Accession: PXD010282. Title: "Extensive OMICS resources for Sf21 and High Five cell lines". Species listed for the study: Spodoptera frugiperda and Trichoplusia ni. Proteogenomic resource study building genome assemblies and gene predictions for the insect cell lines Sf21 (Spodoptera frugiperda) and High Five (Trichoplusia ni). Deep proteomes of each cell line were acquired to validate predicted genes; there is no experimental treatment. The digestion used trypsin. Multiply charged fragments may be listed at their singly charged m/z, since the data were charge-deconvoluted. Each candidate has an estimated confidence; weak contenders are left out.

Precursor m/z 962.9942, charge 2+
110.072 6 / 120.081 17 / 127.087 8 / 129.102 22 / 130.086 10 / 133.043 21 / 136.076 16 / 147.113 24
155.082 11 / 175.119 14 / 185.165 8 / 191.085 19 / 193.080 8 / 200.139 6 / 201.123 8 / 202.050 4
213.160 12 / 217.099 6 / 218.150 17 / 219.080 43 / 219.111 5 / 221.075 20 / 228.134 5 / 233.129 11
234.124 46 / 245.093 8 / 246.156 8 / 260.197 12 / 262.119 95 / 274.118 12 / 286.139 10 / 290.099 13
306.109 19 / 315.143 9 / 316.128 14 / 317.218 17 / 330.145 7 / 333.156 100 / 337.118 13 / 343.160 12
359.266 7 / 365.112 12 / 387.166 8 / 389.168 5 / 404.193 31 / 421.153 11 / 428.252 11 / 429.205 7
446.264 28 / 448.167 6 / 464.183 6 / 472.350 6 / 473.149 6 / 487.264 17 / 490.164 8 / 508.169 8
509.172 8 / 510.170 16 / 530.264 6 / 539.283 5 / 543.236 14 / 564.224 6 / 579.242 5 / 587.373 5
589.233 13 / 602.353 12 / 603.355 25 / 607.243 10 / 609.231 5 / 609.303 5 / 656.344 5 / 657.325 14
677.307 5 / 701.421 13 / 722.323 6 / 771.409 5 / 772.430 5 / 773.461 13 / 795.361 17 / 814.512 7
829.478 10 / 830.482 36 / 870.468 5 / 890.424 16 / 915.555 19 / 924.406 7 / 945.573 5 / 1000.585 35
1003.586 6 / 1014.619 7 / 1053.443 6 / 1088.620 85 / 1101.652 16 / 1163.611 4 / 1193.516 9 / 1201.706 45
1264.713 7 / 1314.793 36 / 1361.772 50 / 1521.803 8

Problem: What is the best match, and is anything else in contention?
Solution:
#1 NFAAC[+57.0215]PYSVTLNDIVLK 0.99

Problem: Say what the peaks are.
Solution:
333.16 → b3
262.12 → b2
1361.77 → y12
234.12 → a2
404.19 → b4
147.11 → y1
129.10 → y1-H2O
133.04 → imm(C(cam))
915.56 → y8
120.08 → imm(F)
136.08 → imm(Y)
1101.65 → y10
316.13 → b3-NH3
701.42 → y6
260.20 → y2
343.16 → int. LND
421.15 → int. C[+57.0215]PY
428.25 → int. VTLN
130.09 → y1-NH3
315.14 → b3-H2O
1521.80 → y13
387.17 → b4-NH3
245.09 → b2-NH3
1014.62 → y9
1264.71 → y11
359.27 → y3
814.51 → y7
564.22 → b5
472.35 → y4
587.37 → y5